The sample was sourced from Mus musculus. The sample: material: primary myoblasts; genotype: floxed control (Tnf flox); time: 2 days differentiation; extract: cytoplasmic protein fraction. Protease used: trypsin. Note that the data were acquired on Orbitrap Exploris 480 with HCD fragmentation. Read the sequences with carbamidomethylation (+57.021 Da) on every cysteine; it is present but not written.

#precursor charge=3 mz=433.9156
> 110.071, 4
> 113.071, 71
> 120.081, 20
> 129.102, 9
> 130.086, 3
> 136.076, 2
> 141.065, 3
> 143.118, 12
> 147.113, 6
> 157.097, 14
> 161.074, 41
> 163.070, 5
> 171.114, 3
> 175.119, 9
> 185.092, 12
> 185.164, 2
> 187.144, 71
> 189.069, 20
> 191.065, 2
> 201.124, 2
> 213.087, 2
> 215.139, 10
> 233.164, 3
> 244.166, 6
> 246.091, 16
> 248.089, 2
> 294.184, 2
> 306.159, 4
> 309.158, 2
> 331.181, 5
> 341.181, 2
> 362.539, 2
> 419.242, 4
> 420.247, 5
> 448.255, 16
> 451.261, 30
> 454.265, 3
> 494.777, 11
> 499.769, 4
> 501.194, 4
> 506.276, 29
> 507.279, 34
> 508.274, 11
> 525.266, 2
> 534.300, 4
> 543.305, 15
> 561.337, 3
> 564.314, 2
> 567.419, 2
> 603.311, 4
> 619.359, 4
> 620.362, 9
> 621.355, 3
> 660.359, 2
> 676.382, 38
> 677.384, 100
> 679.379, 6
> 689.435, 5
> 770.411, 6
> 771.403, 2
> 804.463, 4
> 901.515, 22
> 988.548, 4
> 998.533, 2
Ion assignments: 147.113 is y1 +K | 294.184 is y2 +F | 448.255 is y4 +PG | 561.337 is y5 +L | 689.435 is y6 +K | 804.463 is y7 +D | 901.515 is y8 +P | 451.261 is y8++ | 988.548 is y9 +S | 494.777 is y9++ | 543.305 is y10++ +P | 362.539 is y10+++ | 215.139 is b2 +TL | 129.102 is y1-H2O | 130.086 is y1-NH3 | 534.300 is y10-H2O++ | 187.144 is a2 | 341.181 is int. PDK | 454.265 is int. PDKL | 525.266 is int. PSPDK | 120.081 is imm(F)
Rank 1: TLPSPDKLPGFK - confident
Molecular formula: C61H98N14O17; Backbone bonds with an ion: 9 of 11; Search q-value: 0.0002; From protein: Ubiquitin-like modifier-activating enzyme 1 (Uba1, Q02053); Precursor neutral mass: 1298.725 Da; Specificity: one end was not made by the enzyme